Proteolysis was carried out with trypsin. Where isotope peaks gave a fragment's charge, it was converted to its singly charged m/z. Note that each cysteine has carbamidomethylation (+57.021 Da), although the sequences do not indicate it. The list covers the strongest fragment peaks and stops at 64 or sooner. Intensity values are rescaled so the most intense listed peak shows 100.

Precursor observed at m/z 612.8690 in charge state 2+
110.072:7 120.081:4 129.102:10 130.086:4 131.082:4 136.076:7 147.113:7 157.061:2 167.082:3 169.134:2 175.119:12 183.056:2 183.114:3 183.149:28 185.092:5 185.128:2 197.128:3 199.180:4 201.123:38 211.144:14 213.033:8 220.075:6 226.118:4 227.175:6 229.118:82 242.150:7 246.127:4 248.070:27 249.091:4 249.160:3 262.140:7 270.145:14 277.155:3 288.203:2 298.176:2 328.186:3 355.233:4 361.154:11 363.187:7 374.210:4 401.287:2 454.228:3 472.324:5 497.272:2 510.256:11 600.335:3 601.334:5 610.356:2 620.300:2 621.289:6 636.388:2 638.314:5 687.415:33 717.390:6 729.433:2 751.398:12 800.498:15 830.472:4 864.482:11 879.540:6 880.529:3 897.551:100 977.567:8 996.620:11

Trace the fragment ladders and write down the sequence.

For precursor m/z 612.8690 and charge 2+: neutral mass 1223.723 Da.

From the C-terminus, the y series, with water plus one proton (19.018) as its origin:
y1 175.119: +156.101 = R
y2 288.203: +113.084 = L/I
y3 401.287: +113.084 = L/I
y4 472.324: +71.037 = A
y6 687.415: +215.091 = a gap that fits N + T, or Q + S (order open)
y7 800.498: +113.083 = L/I
y8 897.551: +97.053 = P
y9 996.620: +99.069 = V
Intact peptide (MH+) less the final y ion: 228.11 = a gap that fits D + L/I, or E + V, or M + P (order open)

b ions: N-terminus first, starting mass one proton (1.007):
b2 229.118: +228.111 = a gap that fits D + L/I, or E + V, or M + P (order open)
b3 328.186: +99.068 = V

Sequence with mass gaps: {228.111}VPL{215.091}ALLR. Leu and Ile weigh the same, so both are written L.

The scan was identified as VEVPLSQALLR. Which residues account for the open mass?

- VE: calculated 228.111, observed 228.111
- SQ: calculated 215.091, observed 215.091
Calculated mass 1223.724 Da; observed 1223.723 Da.

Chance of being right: 99%
Peaks accounted for:
- internal VP-CO, 169.13
- y1, 175.12
- internal PL-CO, 183.15
- internal AL, 185.13
- internal VP, 197.13
- internal LL-CO, 199.18
- a2, 201.12
- internal PL, 211.14
- internal LL, 227.18
- b2, 229.12
- y2, 288.20
- internal PLS, 298.18
- b3, 328.19
- y3, 401.29
- y4, 472.32
- internal PLSQA, 497.27
- internal PLSQAL, 610.36
- y6, 687.42
- y7, 800.50
- y8-H2O, 879.54
- y8-NH3, 880.53
- y8, 897.55
- y9, 996.62